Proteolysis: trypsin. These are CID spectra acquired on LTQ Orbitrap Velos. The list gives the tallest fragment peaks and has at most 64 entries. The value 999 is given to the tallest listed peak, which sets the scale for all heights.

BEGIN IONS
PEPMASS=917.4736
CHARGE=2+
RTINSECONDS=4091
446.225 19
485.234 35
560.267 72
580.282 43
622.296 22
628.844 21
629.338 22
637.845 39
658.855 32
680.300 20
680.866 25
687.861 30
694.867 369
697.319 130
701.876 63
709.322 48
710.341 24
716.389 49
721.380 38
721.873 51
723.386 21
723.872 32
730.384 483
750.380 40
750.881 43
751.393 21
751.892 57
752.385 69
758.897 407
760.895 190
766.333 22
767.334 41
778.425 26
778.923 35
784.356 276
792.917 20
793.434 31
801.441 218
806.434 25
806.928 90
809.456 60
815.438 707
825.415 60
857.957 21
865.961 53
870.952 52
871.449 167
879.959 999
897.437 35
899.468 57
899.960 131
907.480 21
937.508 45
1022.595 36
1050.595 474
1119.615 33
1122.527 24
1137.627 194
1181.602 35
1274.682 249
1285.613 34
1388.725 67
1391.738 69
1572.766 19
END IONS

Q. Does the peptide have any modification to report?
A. No reportable modification.

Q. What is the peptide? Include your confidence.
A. ALEEPLRQISHNAGLEG [99%]

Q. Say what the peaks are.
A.
446.225 → y5
560.267 → y6
697.319 → y7
784.356 → y8
897.437 → y9
1181.602 → y11
1391.738 → y13
760.895 → y14²⁺
825.415 → y15²⁺
809.456 → b7
937.508 → b8
1050.595 → b9
1137.627 → b10
1274.682 → b11
637.845 → b11²⁺
1388.725 → b12
694.867 → b12²⁺
730.384 → b13²⁺
758.897 → b14²⁺
815.438 → b15²⁺
879.959 → b16²⁺
680.300 → y7-NH3
767.334 → y8-NH3
687.861 → y13-NH3²⁺
751.892 → y14-H2O²⁺
752.385 → y14-NH3²⁺
1119.615 → b10-H2O
628.844 → b11-H2O²⁺
629.338 → b11-NH3²⁺
721.380 → b13-H2O²⁺
721.873 → b13-NH3²⁺
750.380 → b14-NH3²⁺
806.434 → b15-H2O²⁺
806.928 → b15-NH3²⁺
870.952 → b16-H2O²⁺
871.449 → b16-NH3²⁺
1022.595 → a9
750.881 → b14-NH3²⁺ iso1

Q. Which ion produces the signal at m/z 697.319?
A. The ion at m/z 697.319 is y7, corresponding to the last 7 residues (HNAGLEG), charge 1+.

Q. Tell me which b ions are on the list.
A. b7, b8, b9, b10, b11, b12, b13, b14, b15 and b16.